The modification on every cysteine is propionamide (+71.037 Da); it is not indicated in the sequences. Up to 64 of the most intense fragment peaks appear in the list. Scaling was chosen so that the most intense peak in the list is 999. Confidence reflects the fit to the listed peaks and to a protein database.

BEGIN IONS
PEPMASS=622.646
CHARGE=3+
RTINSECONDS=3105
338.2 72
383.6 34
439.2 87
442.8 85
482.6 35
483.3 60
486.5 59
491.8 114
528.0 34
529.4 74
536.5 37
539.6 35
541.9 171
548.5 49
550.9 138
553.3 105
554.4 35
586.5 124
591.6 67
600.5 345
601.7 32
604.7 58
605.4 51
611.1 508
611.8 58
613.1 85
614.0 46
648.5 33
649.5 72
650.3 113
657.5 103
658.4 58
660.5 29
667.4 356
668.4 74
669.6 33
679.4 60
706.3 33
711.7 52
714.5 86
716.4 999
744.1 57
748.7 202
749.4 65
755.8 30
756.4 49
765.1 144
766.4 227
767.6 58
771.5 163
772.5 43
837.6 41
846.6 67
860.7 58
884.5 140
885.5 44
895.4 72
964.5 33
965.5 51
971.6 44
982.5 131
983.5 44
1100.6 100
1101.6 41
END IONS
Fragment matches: 338.2 -> y2, 439.2 -> y3, 553.3 -> y4, 667.4 -> y5, 766.4 -> y6, 895.4 -> y7, 982.5 -> y8, 491.8 -> y8^2, 548.5 -> y9^2, 529.4 -> b5, 771.5 -> b7, 884.5 -> b8, 442.8 -> b8^2, 971.6 -> b9, 486.5 -> b9^2, 1100.6 -> b10, 550.9 -> b10^2, 600.5 -> b11^2, 657.5 -> b12^2, 714.5 -> b13^2, 765.1 -> b14^2, 846.6 -> b15^2, 650.3 -> y5-17, 964.5 -> y8-18, 965.5 -> y8-17, 541.9 -> b10-18^2, 554.4 -> y4 iso1, 668.4 -> y5 iso1, 767.6 -> y6 iso1, 772.5 -> b7 iso1, 885.5 -> b8 iso1, 983.5 -> y8 iso1, 1101.6 -> b10 iso1
Proposed sequence: KDEGVELLSEVNNTYR
ID confidence: 99%
Could also be: none close
PTMs: none; Chemical formula: C79H128N22O30; Monoisotopic mass: 1864.9167 Da; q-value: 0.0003; Observed mass: 1864.916 Da; Residues the ladder does not order: K1-V5, E6-L7

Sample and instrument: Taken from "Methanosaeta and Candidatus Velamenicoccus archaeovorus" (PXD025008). Digest: trypsin. Mass spectrometer LTQ Orbitrap Velos, fragmentation CID. MS2 resolution: low (0.5 m/z tolerance).